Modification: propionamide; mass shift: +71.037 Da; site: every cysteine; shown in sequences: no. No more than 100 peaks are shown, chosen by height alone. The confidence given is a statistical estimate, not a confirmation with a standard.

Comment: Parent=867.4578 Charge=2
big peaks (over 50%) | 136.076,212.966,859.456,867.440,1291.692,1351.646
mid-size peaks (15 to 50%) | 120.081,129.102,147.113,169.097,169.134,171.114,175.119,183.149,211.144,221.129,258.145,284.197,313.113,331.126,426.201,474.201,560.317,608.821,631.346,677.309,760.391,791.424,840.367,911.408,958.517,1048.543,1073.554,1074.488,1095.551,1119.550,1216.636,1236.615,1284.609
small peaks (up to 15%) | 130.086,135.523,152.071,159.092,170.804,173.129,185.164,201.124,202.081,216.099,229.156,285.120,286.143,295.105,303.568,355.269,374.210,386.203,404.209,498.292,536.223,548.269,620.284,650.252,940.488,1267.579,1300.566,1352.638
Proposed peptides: {"LGLVDYDVVEASNLAR": "99%"}
Modifications: none
Formula: C76H124N20O26
Matched intensity: 31%
Backbone bonds with an ion: 11 of 15
Source protein: Adenylyltransferase and sulfurtransferase MOCS3 (MOCS3, A1A4L8)
Residues: 107-122
Species: Bos taurus
Observed mass: 1732.901 Da
Stretches of unproven order: L1-G2, S12-A15
Peak labels: 175.119 is y1 | 560.317 is y5 | 631.346 is y6 | 760.391 is y7 | 859.456 is y8 | 958.517 is y9 | 1073.554 is y10 | 1236.615 is y11 | 1351.646 is y12 | 171.114 is b2 | 284.197 is b3 | 498.292 is b5 | 386.203 is internal-ASNL | 136.076 is Y immonium | 1352.638 is y12 M+1

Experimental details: Sample origin: Bos taurus. The sample: strain: German Holstein; material: kidney cortex and medulla; medium: total mixed ration, 15% crude protein. Digested with trypsin. Instrument = Q Exactive HF.